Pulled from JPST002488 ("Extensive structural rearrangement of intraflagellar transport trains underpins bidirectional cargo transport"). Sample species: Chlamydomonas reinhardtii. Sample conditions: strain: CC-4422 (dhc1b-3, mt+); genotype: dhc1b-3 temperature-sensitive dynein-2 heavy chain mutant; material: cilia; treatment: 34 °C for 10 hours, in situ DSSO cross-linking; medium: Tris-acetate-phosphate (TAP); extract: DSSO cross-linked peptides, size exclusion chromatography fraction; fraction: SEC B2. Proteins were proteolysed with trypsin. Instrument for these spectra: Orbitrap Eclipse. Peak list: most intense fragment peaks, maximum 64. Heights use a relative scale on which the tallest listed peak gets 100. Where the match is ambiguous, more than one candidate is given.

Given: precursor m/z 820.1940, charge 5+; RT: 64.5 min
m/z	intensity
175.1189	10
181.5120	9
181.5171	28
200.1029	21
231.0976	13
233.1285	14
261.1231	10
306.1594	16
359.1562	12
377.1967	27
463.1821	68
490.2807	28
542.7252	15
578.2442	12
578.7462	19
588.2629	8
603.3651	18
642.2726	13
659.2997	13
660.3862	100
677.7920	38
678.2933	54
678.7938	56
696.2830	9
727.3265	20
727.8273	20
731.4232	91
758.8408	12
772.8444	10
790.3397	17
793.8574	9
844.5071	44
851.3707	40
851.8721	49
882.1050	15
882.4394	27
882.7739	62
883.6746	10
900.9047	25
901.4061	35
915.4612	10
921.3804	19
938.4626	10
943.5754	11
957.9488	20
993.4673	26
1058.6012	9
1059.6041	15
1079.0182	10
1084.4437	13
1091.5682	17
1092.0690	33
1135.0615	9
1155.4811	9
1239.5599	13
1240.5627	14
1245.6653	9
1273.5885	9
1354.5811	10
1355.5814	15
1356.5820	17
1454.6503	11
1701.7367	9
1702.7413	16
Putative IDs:
1) TEQTQAMMYAQAVPYSDPRPSETAAQDADVLAGILAMR - 0.99
Formula: C174H278N48O60S3 | Theoretical neutral mass: 4095.9340 Da | Mass error: -0.1 ppm | Matched intensity: 51% | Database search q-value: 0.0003 | Species: Chlamydomonas reinhardtii | Observed mass: 4095.934 Da
Fragment annotation: y1+ = 175.1189, y2+ = 306.1594, y3+ = 377.1967, y4+ = 490.2807, y5+ = 603.3651, y6+ = 660.3862, y7+ = 731.4232, y8+ = 844.5071, y9+ = 943.5754, y10+ = 1058.6012, y21++ = 1091.5682, y25+++ = 882.1050, b2+ = 231.0976, b3+ = 359.1562, b5+ = 588.2629, b6+ = 659.2997, b7+ = 790.3397, b8+ = 921.3804, b9+ = 1084.4437, b10+ = 1155.4811, b12+ = 1354.5811, b6-NH3+ = 642.2726, internal PYSD = 463.1821, y25+++ isotope = 882.4394, y25+++ 2nd isotope = 882.7739, y21++ isotope = 1092.0690, b12+ isotope = 1355.5814, b12+ 2nd isotope = 1356.5820